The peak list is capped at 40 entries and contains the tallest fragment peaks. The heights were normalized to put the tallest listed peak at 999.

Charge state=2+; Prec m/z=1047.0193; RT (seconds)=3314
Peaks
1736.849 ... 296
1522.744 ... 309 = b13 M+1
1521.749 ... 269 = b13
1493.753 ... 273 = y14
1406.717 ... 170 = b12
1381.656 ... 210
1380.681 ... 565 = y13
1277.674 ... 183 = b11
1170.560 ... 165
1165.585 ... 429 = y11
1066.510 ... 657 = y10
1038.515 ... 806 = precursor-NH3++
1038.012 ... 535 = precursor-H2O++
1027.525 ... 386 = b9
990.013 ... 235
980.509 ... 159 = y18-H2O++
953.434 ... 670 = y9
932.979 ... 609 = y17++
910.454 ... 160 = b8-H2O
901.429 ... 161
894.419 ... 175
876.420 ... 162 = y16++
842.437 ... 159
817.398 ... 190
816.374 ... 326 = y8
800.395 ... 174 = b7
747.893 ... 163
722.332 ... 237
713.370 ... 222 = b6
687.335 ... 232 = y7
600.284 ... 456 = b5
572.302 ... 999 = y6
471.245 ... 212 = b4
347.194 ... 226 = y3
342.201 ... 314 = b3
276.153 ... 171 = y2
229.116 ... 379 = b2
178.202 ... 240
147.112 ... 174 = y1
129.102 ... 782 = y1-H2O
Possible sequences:
  DLLEELSQVLHEDGPAAEK (confident)
PTMs: none | Error: -4.0 ppm | Explained intensity: 83% | Bonds covered: 15 of 18 | Order taken from the database: D1-L2, G14-A16

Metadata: Recorded for this sample: run type: standard. Peptide fragmentation: HCD. Origin: chemical peptide synthesis.